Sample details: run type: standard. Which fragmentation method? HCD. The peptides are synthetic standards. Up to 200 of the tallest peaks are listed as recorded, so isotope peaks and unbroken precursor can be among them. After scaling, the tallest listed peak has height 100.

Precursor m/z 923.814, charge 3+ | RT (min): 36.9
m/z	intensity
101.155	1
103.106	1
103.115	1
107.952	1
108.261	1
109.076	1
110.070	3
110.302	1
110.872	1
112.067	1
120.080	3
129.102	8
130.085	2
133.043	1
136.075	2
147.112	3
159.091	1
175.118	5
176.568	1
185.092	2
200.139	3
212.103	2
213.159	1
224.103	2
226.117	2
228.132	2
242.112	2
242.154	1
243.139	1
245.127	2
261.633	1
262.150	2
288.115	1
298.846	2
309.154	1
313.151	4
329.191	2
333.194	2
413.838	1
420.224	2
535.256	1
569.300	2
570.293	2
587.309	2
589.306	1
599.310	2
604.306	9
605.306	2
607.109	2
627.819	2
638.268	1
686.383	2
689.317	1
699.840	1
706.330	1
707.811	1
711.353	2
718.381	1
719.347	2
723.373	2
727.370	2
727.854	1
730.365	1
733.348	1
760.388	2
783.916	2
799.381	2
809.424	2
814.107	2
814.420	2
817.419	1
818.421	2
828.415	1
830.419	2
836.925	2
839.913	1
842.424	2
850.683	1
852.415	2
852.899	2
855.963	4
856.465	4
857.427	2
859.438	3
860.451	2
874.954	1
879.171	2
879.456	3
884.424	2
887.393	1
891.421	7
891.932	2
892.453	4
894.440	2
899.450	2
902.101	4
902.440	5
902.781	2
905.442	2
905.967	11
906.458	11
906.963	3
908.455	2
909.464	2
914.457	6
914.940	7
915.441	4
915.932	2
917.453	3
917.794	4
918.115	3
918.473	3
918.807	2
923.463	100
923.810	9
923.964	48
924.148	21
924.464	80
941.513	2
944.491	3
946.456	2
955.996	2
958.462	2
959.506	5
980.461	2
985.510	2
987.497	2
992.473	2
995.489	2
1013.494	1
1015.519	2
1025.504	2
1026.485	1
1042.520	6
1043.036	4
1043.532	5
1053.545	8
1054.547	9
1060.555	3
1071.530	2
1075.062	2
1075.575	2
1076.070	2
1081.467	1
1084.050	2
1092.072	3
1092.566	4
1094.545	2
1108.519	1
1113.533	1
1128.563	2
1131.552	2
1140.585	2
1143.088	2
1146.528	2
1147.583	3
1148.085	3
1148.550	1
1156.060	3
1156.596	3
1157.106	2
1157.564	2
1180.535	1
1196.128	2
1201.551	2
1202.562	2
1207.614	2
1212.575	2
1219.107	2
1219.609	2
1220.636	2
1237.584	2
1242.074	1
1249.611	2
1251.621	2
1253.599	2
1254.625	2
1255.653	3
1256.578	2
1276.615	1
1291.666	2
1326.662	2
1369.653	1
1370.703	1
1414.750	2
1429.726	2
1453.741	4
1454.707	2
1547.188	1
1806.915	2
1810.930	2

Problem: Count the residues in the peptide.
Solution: Peptide length = 27 residues.

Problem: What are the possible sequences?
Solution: ASTAKQVSSVPFLGAAGHQQSLPSSWK 0.99

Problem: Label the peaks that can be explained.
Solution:
m/z 147.112: y1 +K
m/z 333.194: y2 +W
m/z 420.224: y3 +S
m/z 604.306: y5 +PS
m/z 1060.555: y9
m/z 599.310: y10++ +H
m/z 1254.625: y11 +G
m/z 627.819: y11++
m/z 1453.741: y14 +GAA
m/z 727.370: y14++
m/z 783.916: y15++ +L
m/z 857.427: y16++ +F
m/z 1810.930: y17 +P
m/z 905.967: y17++
m/z 1042.520: y20++ +SSV
m/z 1092.072: y21++ +V
m/z 1255.653: y24++ +AKQ
m/z 587.309: b6
m/z 686.383: b7 +V
m/z 959.506: b10 +SSV
m/z 1219.107: b25++
m/z 129.102: y1-H2O
m/z 130.085: y1-NH3
m/z 245.127: y4-H2O++
m/z 914.457: y8-H2O
m/z 1237.584: y11-NH3
m/z 1147.583: y22-NH3++
m/z 242.112: b3-H2O
m/z 313.151: b4-H2O
m/z 569.300: b6-H2O
m/z 570.293: b6-NH3
m/z 842.424: b9-H2O
m/z 941.513: b10-H2O
m/z 1075.062: b22-NH3++
m/z 110.070: imm H
m/z 120.080: imm F
m/z 159.091: imm W
m/z 605.306: y5 13C
m/z 1092.566: y21++ 13C
m/z 1148.085: y22-NH3++ 13C
m/z 1219.609: b25++ 13C